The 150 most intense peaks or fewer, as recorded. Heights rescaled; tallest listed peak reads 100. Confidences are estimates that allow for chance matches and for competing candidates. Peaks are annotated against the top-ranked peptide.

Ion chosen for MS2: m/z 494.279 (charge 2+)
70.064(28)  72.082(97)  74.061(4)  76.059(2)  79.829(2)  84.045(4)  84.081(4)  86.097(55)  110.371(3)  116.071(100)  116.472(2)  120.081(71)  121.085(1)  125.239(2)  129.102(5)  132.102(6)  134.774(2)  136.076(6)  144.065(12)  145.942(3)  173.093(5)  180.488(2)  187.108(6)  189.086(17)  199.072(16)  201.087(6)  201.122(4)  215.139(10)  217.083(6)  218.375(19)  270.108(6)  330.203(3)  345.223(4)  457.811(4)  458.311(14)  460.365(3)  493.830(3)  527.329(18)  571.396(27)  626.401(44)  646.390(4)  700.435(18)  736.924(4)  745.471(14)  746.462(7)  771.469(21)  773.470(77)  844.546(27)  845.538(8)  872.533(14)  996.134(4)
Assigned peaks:
- 74.061: immonium T
- 84.045: immonium E-H2O
- 86.097: immonium L/I
- 132.102: y1
- 189.086: a2
- 199.072: b2-H2O
- 217.083: b2
- 270.108: b3-H2O
- 345.223: y3
- 458.311: y4
- 571.396: y5
- 700.435: y6
- 771.469: y7
- 872.533: y8
Rank 1: DTAELLRGL
Match probability: 99%
Formula: C42H74N12O15 | Stretches of unproven order: R7-G8

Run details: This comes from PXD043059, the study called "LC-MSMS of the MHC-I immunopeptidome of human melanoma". The sample was prepared from Homo sapiens. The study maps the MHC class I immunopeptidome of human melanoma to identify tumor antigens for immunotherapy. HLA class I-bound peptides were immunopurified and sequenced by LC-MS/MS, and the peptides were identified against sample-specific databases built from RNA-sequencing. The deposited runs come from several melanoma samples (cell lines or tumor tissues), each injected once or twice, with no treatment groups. Sample conditions: extract: MHC class I immunoprecipitated peptides. No protease digestion was performed before the peptides were measured. The instrument used was orbitrap.